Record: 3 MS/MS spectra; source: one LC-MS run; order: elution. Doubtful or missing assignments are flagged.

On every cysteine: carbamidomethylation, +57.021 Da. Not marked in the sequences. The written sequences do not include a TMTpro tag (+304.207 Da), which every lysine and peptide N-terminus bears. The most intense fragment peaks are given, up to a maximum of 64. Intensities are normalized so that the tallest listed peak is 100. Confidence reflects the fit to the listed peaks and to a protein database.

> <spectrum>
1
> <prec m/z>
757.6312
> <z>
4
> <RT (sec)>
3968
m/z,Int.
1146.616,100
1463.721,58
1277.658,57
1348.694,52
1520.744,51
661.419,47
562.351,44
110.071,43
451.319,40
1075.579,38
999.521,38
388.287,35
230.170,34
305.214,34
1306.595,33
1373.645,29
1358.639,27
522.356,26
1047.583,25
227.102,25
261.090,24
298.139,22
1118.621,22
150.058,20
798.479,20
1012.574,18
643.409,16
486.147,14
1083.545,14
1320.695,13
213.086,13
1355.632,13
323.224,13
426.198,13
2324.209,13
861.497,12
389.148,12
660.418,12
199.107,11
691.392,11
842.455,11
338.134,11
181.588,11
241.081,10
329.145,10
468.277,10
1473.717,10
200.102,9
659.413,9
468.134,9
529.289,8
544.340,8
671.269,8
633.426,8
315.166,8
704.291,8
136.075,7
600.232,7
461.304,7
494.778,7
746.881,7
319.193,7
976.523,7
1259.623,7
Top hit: RLNEGNSAMAN[Deamidated]GIEKEPEAQEM [highly likely, 90%]
Fragment assignments: {"y1": 150.06, "y2-H2O": 261.09, "int. PEA": 298.14, "cleaved tag": 305.21, "int. EAQ": 329.15, "y3-H2O": 389.15, "int. PEAQ": 426.20, "b6(2+)": 494.78, "b7-H2O(2+)": 529.29, "int. EKE": 691.39, "y6": 704.29, "a7": 1047.58, "b7": 1075.58, "a8": 1118.62, "b8": 1146.62, "b9": 1277.66, "a10": 1320.70, "b10": 1348.69, "b11": 1463.72, "b12": 1520.74, "b16": 2324.21}

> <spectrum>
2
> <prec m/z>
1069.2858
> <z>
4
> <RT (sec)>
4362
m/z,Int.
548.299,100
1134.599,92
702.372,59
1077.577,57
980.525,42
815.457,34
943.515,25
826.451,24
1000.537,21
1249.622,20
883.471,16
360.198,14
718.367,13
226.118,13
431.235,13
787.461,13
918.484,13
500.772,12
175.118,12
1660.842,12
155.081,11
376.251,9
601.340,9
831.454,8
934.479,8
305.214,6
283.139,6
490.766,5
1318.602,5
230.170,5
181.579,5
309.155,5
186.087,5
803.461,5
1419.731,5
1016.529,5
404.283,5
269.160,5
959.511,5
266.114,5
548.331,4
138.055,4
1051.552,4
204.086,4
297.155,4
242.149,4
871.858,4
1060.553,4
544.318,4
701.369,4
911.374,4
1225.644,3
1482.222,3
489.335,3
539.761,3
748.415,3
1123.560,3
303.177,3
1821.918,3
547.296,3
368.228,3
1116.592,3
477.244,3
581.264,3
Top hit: AGDPGLQGPAGAP[Oxidation]GEKGEP[Oxidation]GDDGPSGLDGPPGPQGLAGQR [about even, 60%]
Fragment assignments: {"int. PG": 155.08, "y1": 175.12, "int. QG": 186.09, "int. PQ": 226.12, "int. LQ": 242.15, "int. QGP": 283.14, "int. PAGA": 297.16, "y2": 303.18, "cleaved tag": 305.21, "int. GPPG": 309.16, "y3": 360.20, "b1": 376.25, "y4": 431.24, "int. PPGPQ": 477.24, "y10(2+)": 490.77, "y5": 544.32, "b3": 548.30, "y6": 601.34, "y15-H2O(2+)": 701.37, "b5": 702.37, "int. EKGE": 748.42, "a6": 787.46, "b6": 815.46, "y8": 826.45, "y9": 883.47, "int. P[Oxidation]GEKGE": 918.48, "b7": 943.52, "y10": 980.53, "b8": 1000.54, "y11-NH3": 1060.55, "y11": 1077.58, "y12": 1134.60, "b11": 1225.64, "y13": 1249.62, "y15": 1419.73, "y18": 1660.84}

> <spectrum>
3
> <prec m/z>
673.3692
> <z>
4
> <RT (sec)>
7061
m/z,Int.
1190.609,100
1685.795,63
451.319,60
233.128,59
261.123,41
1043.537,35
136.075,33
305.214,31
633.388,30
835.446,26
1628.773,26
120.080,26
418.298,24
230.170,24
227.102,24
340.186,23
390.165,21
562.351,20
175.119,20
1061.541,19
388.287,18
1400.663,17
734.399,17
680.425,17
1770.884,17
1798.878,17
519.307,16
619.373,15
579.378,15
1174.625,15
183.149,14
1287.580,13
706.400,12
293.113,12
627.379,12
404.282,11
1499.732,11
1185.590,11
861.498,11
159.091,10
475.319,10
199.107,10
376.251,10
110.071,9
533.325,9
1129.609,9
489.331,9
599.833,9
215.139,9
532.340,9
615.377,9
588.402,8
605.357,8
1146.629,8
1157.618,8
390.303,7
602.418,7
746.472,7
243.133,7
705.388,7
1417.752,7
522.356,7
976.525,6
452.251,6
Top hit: LGGTIDDCELVEGLVLTQK + a sodium ion in place of a proton (+21.982 Da) (site open) [highly likely, 90%]
Fragment assignments: {"cleaved tag": 305.21, "a1": 390.30, "b1": 418.30, "y1": 451.32, "b2": 475.32, "b3": 532.34, "y2-NH3": 562.35, "y2": 579.38, "b4-H2O": 615.38, "b4": 633.39, "y3": 680.43, "b5": 746.47, "b6": 861.50, "b7": 976.53, "b9": 1287.58, "b10": 1400.66, "b11": 1499.73, "b12": 1628.77, "b13": 1685.80, "a14": 1770.88, "b14": 1798.88}

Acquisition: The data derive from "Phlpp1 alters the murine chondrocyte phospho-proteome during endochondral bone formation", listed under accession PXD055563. Taxonomy: Mus musculus. Sample details: material: chondrocytes; extract: total protein (unenriched); fraction: 03. Proteins were subjected to digestion with trypsin. The peptides were measured on Orbitrap Fusion Lumos.